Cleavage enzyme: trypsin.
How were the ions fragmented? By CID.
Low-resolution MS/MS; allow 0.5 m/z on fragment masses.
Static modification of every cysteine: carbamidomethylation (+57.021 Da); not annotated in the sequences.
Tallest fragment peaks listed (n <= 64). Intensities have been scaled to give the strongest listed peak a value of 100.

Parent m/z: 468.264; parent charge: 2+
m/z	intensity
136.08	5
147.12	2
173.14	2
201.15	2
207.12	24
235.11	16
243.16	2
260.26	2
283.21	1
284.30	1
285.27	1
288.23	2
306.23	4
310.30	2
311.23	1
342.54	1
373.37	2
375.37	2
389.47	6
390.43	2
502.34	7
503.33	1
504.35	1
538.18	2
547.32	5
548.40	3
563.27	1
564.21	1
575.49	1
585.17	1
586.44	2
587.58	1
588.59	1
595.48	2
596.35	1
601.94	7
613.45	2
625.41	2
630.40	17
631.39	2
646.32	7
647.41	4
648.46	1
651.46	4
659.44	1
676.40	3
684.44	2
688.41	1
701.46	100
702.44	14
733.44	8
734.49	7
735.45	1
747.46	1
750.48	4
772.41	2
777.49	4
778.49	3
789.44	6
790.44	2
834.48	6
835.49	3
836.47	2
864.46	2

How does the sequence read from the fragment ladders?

The precursor ion (m/z 468.264, charge 2+) has a neutral mass of 934.513 Da.

The y-ion series, read from the C-terminus, with a start of 19.018 (water plus a proton):
y1 147.12: +128.10 = K/Q
y2 260.26: +113.14 = L/I
y4 502.34: +242.08 = perhaps E + L/I, or K/Q + N (order unknown)
y5 630.40: +128.06 = K/Q
y6 701.46: +71.06 = A
y7 864.46: +163.00 = Y
Last y ion to MH+: 71.06 = A

Start at 1.007 (a proton) and follow the b series from the N-terminus:
b2 235.11: +234.10 = perhaps A + Y, or F + S, or H + P, or M(+15.99) + S (order unknown)
b3 306.23: +71.12 = A
b? 676.40: +370.17 = a gap, not read here
b? 789.44: +113.04 = L/I
Step from the last b ion to MH+ less water: 128.07 = K/Q

That gives AYA(K/Q){242.08}L(K/Q); these steps do not settle the rest. Mass does not tell L from I, so L stands for either.

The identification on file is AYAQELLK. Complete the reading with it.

Gap 242.08 -> EL (242.127)
Calculated mass 934.512 Da; observed 934.513 Da.

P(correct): 0.99
Fragment ions:
ion	m/z
immonium Y	136.08
y1	147.12
a2	207.12
b2	235.11
y2	260.26
b3-H2O	288.23
b3	306.23
y4	502.34
y4 M+1	503.33
y5	630.40
y5 M+1	631.39
b6	676.40
y6	701.46
y6 M+1	702.44
b7	789.44
b7 M+1	790.44
y7	864.46